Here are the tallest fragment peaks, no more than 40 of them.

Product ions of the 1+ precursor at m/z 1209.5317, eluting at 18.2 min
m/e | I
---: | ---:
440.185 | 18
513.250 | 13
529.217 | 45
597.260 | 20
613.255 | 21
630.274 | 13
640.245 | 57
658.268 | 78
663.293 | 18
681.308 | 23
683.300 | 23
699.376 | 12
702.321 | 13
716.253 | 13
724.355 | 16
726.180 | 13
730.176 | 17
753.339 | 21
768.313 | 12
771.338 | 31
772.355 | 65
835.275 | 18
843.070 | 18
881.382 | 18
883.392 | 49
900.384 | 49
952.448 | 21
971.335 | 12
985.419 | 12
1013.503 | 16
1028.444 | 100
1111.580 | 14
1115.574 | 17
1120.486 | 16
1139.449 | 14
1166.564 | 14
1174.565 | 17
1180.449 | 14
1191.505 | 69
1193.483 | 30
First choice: EEAQAEIEQY
Reliability: 90%
Runners-up: none
Molecular formula: C51H76N12O22
Theoretical neutral mass: 1208.5197 Da
Share of listed intensity explained: 52%
Protein match: V-type proton ATPase subunit G 1 (ATP6V1G1, O75348)
Observed mass: 1208.524 Da
Order not shown by the fragments: E1-A5
Peak identities:
b5+	529.217
a6+	630.274
b6-H2O+	640.245
b6+	658.268
y5-H2O+	663.293
y5+	681.308
b7-H2O+	753.339
b7+	771.338
b8-NH3+	883.392
b8+	900.384
b9+	1028.444
precursor-H2O+	1191.505

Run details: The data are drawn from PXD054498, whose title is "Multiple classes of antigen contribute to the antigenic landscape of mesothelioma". Species sampled: Homo sapiens. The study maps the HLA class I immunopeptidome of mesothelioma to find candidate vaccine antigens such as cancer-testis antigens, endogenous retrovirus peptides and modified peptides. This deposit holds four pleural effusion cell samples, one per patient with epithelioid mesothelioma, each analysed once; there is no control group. Recorded for this sample: material: pleural effusion cells; clinical group: epithelioid malignant pleural mesothelioma; extract: HLA class I peptides (W6/32 immunoprecipitation). Protease treatment was omitted before the peptides were measured. Acquisition instrument: Bruker Daltonics timsTOF series.